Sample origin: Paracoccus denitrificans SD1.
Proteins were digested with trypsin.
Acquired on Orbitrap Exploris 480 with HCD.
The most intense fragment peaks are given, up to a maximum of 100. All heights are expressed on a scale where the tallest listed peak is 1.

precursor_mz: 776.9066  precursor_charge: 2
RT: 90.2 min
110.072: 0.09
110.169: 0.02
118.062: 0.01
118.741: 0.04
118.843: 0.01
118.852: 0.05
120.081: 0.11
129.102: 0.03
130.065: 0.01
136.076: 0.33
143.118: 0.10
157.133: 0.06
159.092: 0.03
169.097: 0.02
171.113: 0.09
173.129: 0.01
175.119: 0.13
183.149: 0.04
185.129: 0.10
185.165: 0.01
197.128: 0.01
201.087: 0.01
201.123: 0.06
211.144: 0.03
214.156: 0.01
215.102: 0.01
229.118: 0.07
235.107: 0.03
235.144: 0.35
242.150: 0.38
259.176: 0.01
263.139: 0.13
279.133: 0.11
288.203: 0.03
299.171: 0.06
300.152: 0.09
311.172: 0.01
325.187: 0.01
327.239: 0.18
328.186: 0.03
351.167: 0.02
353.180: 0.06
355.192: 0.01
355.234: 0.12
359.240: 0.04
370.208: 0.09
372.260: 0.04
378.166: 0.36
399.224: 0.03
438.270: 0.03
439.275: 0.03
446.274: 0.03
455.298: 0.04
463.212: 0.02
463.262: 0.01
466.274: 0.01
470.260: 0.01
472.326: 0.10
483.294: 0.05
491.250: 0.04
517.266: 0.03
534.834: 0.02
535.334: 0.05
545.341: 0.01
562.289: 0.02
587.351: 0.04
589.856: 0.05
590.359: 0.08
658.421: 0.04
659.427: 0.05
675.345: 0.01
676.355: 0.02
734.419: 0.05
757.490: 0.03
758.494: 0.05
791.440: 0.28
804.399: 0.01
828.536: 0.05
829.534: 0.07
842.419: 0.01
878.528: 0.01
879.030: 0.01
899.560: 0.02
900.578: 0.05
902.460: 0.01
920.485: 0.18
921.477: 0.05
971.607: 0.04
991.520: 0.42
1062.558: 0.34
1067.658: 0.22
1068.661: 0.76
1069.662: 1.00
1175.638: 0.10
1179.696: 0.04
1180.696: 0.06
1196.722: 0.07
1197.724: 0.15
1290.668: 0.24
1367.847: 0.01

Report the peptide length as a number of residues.
14 residues long.

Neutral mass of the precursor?
1551.799 Da. Working: subtract the proton mass 1.00728 from the m/z, then multiply by 2.

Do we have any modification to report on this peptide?
Nope.

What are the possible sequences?
YVDLAAEGFDLALR (near certain)

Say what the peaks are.
| m/z | ion |
|---|---|
| 120.081 | imm. F |
| 136.076 | imm. Y |
| 175.119 | y1+ |
| 235.144 | a2+ |
| 263.139 | b2+ |
| 288.203 | y2+ |
| 328.186 | int VDL |
| 359.240 | y3+ |
| 378.166 | b3+ |
| 399.224 | int VDLA |
| 455.298 | y4-NH3+ |
| 472.326 | y4+ |
| 491.250 | b4+ |
| 562.289 | b5+ |
| 587.351 | y5+ |
| 734.419 | y6+ |
| 791.440 | y7+ |
| 920.485 | y8+ |
| 991.520 | y9+ |
| 1062.558 | y10+ |
| 1175.638 | y11+ |
| 1290.668 | y12+ |
Another precursor seems to contribute: LAGLQPAAAVLVATVR/2 at m/z 775.47, with b2+ 185.129, b3+ 242.150, b4+ 355.234, y4+ 446.274, b5+ 483.294, y5+ 545.341, y6+ 658.421, y7+ 757.490, y11+ 1067.658